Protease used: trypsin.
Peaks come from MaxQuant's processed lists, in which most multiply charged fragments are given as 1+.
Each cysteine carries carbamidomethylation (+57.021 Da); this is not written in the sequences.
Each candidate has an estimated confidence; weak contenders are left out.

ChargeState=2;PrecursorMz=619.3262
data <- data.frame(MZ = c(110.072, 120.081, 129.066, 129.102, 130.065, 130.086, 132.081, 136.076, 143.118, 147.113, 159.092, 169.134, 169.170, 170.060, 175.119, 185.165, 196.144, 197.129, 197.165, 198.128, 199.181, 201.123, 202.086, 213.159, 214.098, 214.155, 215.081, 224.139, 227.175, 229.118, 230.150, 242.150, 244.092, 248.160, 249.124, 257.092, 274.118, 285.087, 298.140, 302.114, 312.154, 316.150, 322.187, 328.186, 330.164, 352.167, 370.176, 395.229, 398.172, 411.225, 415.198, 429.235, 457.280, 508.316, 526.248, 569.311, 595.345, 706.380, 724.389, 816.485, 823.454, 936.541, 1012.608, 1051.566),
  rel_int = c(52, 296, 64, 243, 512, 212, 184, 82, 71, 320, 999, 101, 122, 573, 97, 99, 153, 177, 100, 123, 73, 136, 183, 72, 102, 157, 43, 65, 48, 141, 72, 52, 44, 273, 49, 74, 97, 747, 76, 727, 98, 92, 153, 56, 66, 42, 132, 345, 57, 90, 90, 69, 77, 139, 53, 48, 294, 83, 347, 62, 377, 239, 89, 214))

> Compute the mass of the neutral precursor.
1236.638 Da, which is the difference m/z − 1.00728 multiplied by 2.

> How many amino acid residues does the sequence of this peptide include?
A total of 10 residues.

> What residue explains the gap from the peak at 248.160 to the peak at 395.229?
The match is phenylalanine (F): gap 147.069, residue mass 147.068.

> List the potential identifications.
WDIVESLFTK
Match confidence: 99%

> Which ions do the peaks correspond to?
120.081 is F immonium, 129.102 is y1-18, 130.086 is y1-17, 147.113 is y1, 159.092 is W immonium, 185.165 is internal IV-28, 201.123 is internal SL, 213.159 is internal IV, 229.118 is internal DI, 230.150 is y2-18, 248.160 is y2, 249.124 is internal FT, 274.118 is a2, 298.140 is internal VES-18, 302.114 is b2, 312.154 is internal ESL-18, 316.150 is internal VES, 328.186 is internal DIV, 330.164 is internal ESL, 395.229 is y3, 415.198 is b3, 429.235 is internal IVES, 508.316 is y4, 595.345 is y5, 706.380 is y6-18, 724.389 is y6, 823.454 is y7, 936.541 is y8, 1051.566 is y9

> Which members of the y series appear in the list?
y1, y2, y3, y4, y5, y6, y7, y8 and y9.

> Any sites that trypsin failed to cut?
Zero.